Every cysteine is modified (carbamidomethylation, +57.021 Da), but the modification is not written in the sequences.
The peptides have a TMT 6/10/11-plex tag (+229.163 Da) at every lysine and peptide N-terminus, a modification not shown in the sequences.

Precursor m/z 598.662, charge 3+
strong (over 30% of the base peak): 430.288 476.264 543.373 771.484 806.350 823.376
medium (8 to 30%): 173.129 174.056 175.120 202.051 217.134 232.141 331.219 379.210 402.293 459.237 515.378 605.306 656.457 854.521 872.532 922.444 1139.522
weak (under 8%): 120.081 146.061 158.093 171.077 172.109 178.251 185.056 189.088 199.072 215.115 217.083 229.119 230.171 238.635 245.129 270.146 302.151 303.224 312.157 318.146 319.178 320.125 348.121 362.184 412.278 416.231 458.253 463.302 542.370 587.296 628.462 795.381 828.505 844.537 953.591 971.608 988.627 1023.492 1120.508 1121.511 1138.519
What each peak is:
m/z 120.08: imm(F)
m/z 158.09: y1-NH3
m/z 175.12: y1
m/z 189.09: internal DT-CO
m/z 199.07: internal DT-H2O
m/z 215.12: y2-NH3
m/z 217.08: internal DT
m/z 217.13: internal PF-CO
m/z 229.12: internal ID
m/z 230.17: cleaved tag
m/z 232.14: y2
m/z 238.64: y4++
m/z 245.13: internal PF
m/z 302.15: internal PFG
m/z 303.22: a1
m/z 318.15: internal VW[+31.9898]
m/z 320.13: internal W[+31.9898]E-CO
m/z 331.22: b1
m/z 348.12: internal W[+31.9898]E
m/z 362.18: y3-NH3
m/z 379.21: y3
m/z 402.29: a2
m/z 412.28: b2-H2O
m/z 430.29: b2
m/z 458.25: y4-H2O
m/z 459.24: y4-NH3
m/z 476.26: y4
m/z 515.38: a3
m/z 543.37: b3
m/z 587.30: y5-H2O
m/z 605.31: y5
m/z 628.46: a4
m/z 656.46: b4
m/z 771.48: b5
m/z 806.35: y6-NH3
m/z 823.38: y6
m/z 844.54: a6
m/z 854.52: b6-H2O
m/z 872.53: b6
m/z 922.44: y7
m/z 953.59: b7-H2O
m/z 971.61: b7
m/z 1023.49: y8
m/z 1120.51: y9-H2O
m/z 1121.51: y9-H2O 13C
m/z 1138.52: y9
m/z 1139.52: y9 13C
Top hit: TVLIDTVW[+31.9898]EPFGR
Probability: 90%
PTMs: dioxidation on W8
Formula: C80[13C]4H129N18[15N]O24
Theoretical neutral mass: 1792.9562 Da
Bonds covered: 12 of 12
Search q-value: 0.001
Taxon: Desulfitobacterium hafniense
Observed mass: 1792.964 Da

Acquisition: The sample was sourced from Desulfitobacterium hafniense DCB-2. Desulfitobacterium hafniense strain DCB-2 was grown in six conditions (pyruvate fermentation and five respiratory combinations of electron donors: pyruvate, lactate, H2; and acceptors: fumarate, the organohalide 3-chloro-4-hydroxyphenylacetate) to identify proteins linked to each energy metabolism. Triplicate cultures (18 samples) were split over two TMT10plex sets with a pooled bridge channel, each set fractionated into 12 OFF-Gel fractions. Sample details: strain: DCB-2; material: cells; extract: OFF-Gel peptide fraction; fraction: 02. The peptides result from digestion with trypsin. Acquired on Orbitrap Fusion Lumos with HCD.